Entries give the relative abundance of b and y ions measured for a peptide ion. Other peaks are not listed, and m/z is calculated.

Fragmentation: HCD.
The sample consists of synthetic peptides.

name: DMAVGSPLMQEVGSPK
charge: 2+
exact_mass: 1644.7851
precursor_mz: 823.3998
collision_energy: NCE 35
mz: [147.113, 244.166, 247.075, 318.112, 331.198, 388.219, 417.180, 474.202, 487.287, 543.287, 616.330, 744.389, 875.429, 988.513, 1085.566, 1172.598, 1229.620, 1328.688]
y: [16, 23, 100, 91, 6, 11, 6, 4, 16, 13, 10, 14, 17, 6, 42, 11, 37, 6]
ann: ["y1", "y2", "b2", "b3", "y3", "y4", "b4", "b5", "y5", "y10²⁺", "y6", "y7", "y8", "y9", "y10", "y11", "y12", "y13"]

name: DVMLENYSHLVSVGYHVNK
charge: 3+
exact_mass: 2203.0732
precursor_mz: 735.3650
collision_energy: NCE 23
mz: [215.103, 261.156, 346.143, 452.238, 459.227, 588.270, 601.779, 651.313, 660.346, 670.359, 694.829, 717.368, 751.891, 808.913, 816.436, 873.434, 903.468, 922.935, 929.976, 972.470, 995.496, 1002.537, 1202.551]
y: [39, 3, 32, 5, 8, 8, 3, 5, 3, 5, 3, 13, 8, 26, 5, 68, 24, 3, 79, 3, 100, 3, 5]
ann: ["b2", "y2", "b3", "y8²⁺", "b4", "b5", "b10²⁺", "b11²⁺", "y5", "y12²⁺", "b12²⁺", "y6", "y13²⁺", "y14²⁺", "y7", "y15²⁺", "y8", "b16²⁺", "y16²⁺", "b17²⁺", "y17²⁺", "y9", "b10"]

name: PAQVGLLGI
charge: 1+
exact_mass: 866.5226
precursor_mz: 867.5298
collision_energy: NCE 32
mz: [169.097, 189.123, 297.156, 302.207, 396.224, 453.246, 566.330, 571.381, 679.414, 699.440, 736.435]
y: [5, 1, 100, 4, 28, 28, 47, 5, 19, 2, 6]
ann: ["b2", "y2", "b3", "y3", "b4", "b5", "b6", "y6", "b7", "y7", "b8"]

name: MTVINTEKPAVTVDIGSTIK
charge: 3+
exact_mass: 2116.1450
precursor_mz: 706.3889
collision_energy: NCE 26
mz: [147.113, 233.095, 332.164, 445.248, 505.298, 618.382, 664.893, 729.414, 733.409, 779.938, 832.477, 836.959, 893.501, 929.485, 933.525, 943.036, 993.560, 1200.683]
y: [14, 36, 29, 14, 14, 21, 14, 7, 50, 21, 29, 100, 93, 14, 36, 64, 29, 36]
ann: ["y1", "b2", "b3", "b4", "y5", "y6", "y13²⁺", "y14²⁺", "y7", "y15²⁺", "y8", "y16²⁺", "y17²⁺", "b18²⁺", "y9", "y18²⁺", "y19²⁺", "y12"]

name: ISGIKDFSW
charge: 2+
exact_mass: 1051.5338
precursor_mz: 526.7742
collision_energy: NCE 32
mz: [201.123, 205.097, 258.145, 292.129, 371.229, 439.198, 499.324, 614.351, 682.320, 761.419, 795.404, 848.451, 852.425, 939.457]
y: [34, 49, 10, 23, 5, 2, 3, 8, 44, 13, 6, 18, 57, 100]
ann: ["b2", "y1", "b3", "y2", "b4", "y3", "b5", "b6", "y5", "b7", "y6", "b8", "y7", "y8"]

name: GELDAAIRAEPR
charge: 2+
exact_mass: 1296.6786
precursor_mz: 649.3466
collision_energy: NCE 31
mz: [175.119, 187.071, 272.172, 300.155, 415.182, 442.259, 472.251, 499.773, 556.315, 557.257, 620.836, 826.442, 897.479, 998.538, 1026.521, 1123.574]
y: [15, 7, 100, 2, 2, 38, 3, 2, 18, 1, 4, 2, 2, 14, 55, 2]
ann: ["y1", "b2", "y2", "b3", "b4", "y8²⁺", "y4", "y9²⁺", "y10²⁺", "b6", "y11²⁺", "b8", "b9", "y9", "b10", "b11"]

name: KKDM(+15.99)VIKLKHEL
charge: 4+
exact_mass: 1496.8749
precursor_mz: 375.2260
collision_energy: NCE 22
mz: [129.102, 132.102, 320.195, 413.253, 440.784, 456.267, 457.267, 490.319, 526.298]
y: [18, 27, 9, 18, 27, 45, 100, 18, 9]
ann: ["b2²⁺", "y1", "y5²⁺", "b10³⁺", "y7²⁺", "b11³⁺", "y11³⁺", "y8²⁺", "y4"]

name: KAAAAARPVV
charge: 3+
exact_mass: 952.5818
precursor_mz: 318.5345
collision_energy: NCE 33
mz: [118.086, 200.139, 217.155, 271.176, 306.695, 314.207, 320.698, 342.214, 369.224, 413.251, 418.759, 470.309, 484.288, 541.346, 612.383, 640.389]
y: [79, 15, 6, 30, 2, 15, 34, 47, 11, 21, 4, 15, 9, 100, 11, 4]
ann: ["y1", "b2", "y2", "b3", "y6²⁺", "y3", "b7²⁺", "b4", "b8²⁺", "b5", "b9²⁺", "y4", "b6", "y5", "y6", "b7"]

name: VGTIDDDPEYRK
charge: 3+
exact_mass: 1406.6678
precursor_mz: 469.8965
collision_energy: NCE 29
mz: [147.113, 157.097, 233.642, 258.145, 303.214, 346.690, 404.203, 461.717, 466.277, 519.230, 575.772, 595.320, 626.296, 654.807, 692.373, 716.310, 807.400, 922.427, 1037.453, 1150.537]
y: [3, 15, 1, 7, 4, 100, 10, 10, 23, 41, 35, 15, 18, 64, 88, 2, 16, 17, 44, 5]
ann: ["y1", "b2", "y3²⁺", "b3", "y2", "y5²⁺", "y6²⁺", "y7²⁺", "y3", "y8²⁺", "y9²⁺", "y4", "y10²⁺", "y11²⁺", "y5", "b7", "y6", "y7", "y8", "y9"]

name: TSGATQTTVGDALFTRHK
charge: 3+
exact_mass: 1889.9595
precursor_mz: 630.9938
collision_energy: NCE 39
mz: [147.113, 189.087, 246.108, 284.172, 317.146, 440.273, 522.783, 541.320, 572.317, 622.841, 673.365, 688.389, 737.394, 801.473, 872.510, 987.537, 1044.558, 1143.627, 1244.675, 1345.722]
y: [46, 33, 27, 21, 11, 7, 9, 29, 8, 12, 16, 78, 12, 18, 60, 20, 100, 30, 18, 21]
ann: ["y1", "b2", "b3", "y2", "b4", "y3", "y9²⁺", "y4", "y10²⁺", "y11²⁺", "y12²⁺", "y5", "y13²⁺", "y6", "y7", "y8", "y9", "y10", "y11", "y12"]

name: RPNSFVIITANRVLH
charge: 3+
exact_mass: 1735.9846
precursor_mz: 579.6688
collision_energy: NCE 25
mz: [156.077, 269.161, 301.656, 319.690, 351.190, 355.209, 368.229, 405.733, 407.732, 455.236, 462.275, 464.274, 514.798, 518.817, 524.330, 602.305, 638.373, 685.401, 701.373, 709.410, 734.923, 790.949, 791.465, 810.458, 814.457, 923.542, 927.541, 1036.626]
y: [62, 10, 3, 1, 9, 2, 2, 14, 12, 2, 15, 7, 9, 8, 2, 11, 13, 7, 36, 20, 18, 3, 100, 41, 36, 17, 8, 3]
ann: ["y1", "y2", "b5²⁺", "y5²⁺", "b6²⁺", "y6²⁺", "y3", "y7²⁺", "b7²⁺", "b4", "y8²⁺", "b8²⁺", "b9²⁺", "y9²⁺", "y4", "b5", "y5", "y12²⁺", "b6", "y6", "b13²⁺", "y14²⁺", "b14²⁺", "y7", "b7", "y8", "b8", "y9"]

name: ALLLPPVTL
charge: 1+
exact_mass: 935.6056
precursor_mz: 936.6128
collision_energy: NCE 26
mz: [185.128, 298.213, 411.297, 429.271, 508.349, 526.324, 639.408, 704.471, 805.518]
y: [1, 9, 2, 2, 2, 100, 4, 3, 3]
ann: ["b2", "b3", "b4", "y4", "b5", "y5", "y6", "b7", "b8"]

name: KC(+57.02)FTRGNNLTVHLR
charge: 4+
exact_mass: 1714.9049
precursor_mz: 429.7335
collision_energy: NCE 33
mz: [175.119, 213.135, 262.669, 288.203, 289.133, 313.193, 369.735, 398.201, 425.262, 432.711, 476.600, 489.732, 524.330, 529.944, 546.274, 590.339, 596.798, 625.378, 640.863, 714.397, 738.462, 978.457]
y: [46, 51, 10, 49, 4, 6, 2, 2, 100, 14, 3, 68, 62, 7, 12, 2, 6, 53, 9, 4, 3, 2]
ann: ["y1", "y3²⁺", "y4²⁺", "y2", "b2", "y5²⁺", "y6²⁺", "b10³⁺", "y3", "b7²⁺", "y12³⁺", "b8²⁺", "y4", "y13³⁺", "b9²⁺", "y10²⁺", "b10²⁺", "y5", "y11²⁺", "y12²⁺", "y6", "b8"]